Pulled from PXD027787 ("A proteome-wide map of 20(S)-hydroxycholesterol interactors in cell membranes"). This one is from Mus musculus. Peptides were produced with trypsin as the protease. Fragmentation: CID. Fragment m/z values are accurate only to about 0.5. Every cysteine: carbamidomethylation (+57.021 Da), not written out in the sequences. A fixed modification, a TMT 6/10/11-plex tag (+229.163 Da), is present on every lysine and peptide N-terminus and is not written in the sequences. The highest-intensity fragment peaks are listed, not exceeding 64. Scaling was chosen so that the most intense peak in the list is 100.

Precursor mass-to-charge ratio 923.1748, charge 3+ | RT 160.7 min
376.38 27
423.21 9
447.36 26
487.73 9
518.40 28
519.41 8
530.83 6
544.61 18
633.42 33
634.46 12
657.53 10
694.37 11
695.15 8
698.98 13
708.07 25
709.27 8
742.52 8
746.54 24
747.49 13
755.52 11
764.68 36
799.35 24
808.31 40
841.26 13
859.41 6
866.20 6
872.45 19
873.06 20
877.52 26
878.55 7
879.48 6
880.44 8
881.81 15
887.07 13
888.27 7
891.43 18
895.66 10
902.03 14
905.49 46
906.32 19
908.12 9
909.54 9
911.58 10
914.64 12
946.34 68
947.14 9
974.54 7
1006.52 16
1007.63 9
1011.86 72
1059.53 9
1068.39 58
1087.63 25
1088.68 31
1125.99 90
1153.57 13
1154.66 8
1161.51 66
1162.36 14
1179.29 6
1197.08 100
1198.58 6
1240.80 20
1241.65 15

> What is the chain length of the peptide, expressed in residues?
The peptide has 18 residues.

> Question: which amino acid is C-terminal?
That is lysine (K).

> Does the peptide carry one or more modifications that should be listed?
Nope.

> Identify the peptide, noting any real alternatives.
#1 KEEEIPETISFEMLDAAK (99%)

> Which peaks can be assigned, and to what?
y1 376.38, b3^2+ 423.21, y2 447.36, b4^2+ 487.73, y3 518.40, y3 13C 519.41, b5^2+ 544.61, y4 633.42, y4 13C 634.46, b7^2+ 657.53, b8^2+ 708.07, y5 746.54, y5 13C 747.49, b9-18^2+ 755.52, b9^2+ 764.68, b10^2+ 808.31, y13^2+ 841.26, y6 877.52, y6 13C 878.55, b11^2+ 881.81, b12^2+ 946.34, b4 974.54, y7 1006.52, y7 13C 1007.63, b13^2+ 1011.86, b14^2+ 1068.39, b5 1087.63, b15^2+ 1125.99, y8 1153.57, y8 13C 1154.66, b16^2+ 1161.51, b17^2+ 1197.08, y9 1240.80, y9 13C 1241.65